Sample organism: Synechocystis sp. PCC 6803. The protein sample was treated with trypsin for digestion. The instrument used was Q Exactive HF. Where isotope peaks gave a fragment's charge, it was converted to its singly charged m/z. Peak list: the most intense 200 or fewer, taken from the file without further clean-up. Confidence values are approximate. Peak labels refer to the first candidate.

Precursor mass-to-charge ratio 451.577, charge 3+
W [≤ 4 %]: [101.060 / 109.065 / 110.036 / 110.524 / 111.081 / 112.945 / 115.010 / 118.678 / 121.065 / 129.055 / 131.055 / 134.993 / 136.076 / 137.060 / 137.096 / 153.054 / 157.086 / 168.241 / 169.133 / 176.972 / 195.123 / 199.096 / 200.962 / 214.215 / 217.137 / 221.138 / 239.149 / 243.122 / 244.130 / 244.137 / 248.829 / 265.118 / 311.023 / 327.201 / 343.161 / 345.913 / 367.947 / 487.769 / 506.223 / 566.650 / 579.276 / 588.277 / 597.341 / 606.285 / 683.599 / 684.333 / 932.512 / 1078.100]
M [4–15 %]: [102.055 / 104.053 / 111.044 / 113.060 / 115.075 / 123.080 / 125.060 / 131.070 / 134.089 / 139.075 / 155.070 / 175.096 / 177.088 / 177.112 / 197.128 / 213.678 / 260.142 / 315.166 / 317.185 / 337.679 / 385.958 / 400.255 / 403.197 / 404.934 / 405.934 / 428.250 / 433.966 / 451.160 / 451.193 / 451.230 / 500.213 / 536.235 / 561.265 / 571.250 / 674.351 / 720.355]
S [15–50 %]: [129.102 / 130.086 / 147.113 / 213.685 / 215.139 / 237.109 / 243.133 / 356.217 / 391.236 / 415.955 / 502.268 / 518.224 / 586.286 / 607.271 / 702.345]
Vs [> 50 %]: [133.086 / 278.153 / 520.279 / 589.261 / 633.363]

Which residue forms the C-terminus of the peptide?
Lysine, K.

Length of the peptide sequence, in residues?
It has 11 residues.

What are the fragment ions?
147.113: y1+
278.153: y2+
391.236: y3+
520.279: y4+
633.363: y5+
317.185: y5++
932.512: y8+
536.235: b4+
607.271: b5+
720.355: b6+
129.102: y1-H2O+
130.086: y1-NH3+
260.142: y2-H2O+
502.268: y4-H2O+
403.197: b3-H2O+
518.224: b4-H2O+
589.261: b5-H2O+
702.345: b6-H2O+
102.055: a1+
265.118: a2+
579.276: a5+
215.139: int(LE-CO)
243.133: int(LE)
244.130: int(KD)
315.166: int(KDA)
356.217: int(ILE)
428.250: int(KDAI)
104.053: imm. M
136.076: imm. Y
244.137: int(LE) isotope

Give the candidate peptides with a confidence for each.
EYKDAILELMK (confidence 99%)

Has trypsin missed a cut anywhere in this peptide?
1 missed, following K3.

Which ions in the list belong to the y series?
y1, y2, y3, y4, y5 and y8.

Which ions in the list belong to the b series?
b4, b5 and b6.